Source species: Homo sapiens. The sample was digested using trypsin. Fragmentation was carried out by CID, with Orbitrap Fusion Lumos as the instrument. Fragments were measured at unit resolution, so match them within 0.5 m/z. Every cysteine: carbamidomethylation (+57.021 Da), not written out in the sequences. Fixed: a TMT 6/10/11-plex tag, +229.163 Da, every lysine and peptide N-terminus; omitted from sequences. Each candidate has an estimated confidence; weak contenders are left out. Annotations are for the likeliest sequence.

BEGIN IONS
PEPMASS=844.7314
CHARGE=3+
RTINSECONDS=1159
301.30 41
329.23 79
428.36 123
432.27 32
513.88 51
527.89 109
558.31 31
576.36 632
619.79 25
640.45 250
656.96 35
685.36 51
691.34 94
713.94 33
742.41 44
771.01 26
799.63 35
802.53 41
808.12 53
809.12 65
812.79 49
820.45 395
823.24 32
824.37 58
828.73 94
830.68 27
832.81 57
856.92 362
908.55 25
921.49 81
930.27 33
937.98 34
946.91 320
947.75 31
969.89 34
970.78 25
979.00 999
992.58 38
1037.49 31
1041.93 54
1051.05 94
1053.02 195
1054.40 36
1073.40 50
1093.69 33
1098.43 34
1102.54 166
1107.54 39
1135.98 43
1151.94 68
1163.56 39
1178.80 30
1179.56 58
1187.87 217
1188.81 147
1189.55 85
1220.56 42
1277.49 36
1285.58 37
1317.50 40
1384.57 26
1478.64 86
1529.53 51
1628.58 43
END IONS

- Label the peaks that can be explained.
  329.23  b1
428.36  b2
432.27  y4
527.89  b7^2+
558.31  y6-H2O
576.36  y6
640.45  b4
656.96  b11^2+
685.36  b12^2+
691.34  y7
713.94  b13^2+
742.41  b14^2+
771.01  b15^2+
799.63  b16^2+
820.45  y8
856.92  b17^2+
908.55  b6-NH3
921.49  b18^2+
937.98  y21-H2O^2+
946.91  y21^2+
979.00  b19^2+
992.58  y10
1037.49  b7-NH3
1051.05  b21^2+
1053.02  y23^2+
1102.54  y24^2+
1107.54  b22^2+
1135.98  b23^2+
1163.56  y13
1179.56  b24^2+
1220.56  y14
1277.49  y15
1478.64  y18

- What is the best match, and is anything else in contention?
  {"VVPDREEGGSGGGGGGDEDGSLGSR": 0.99}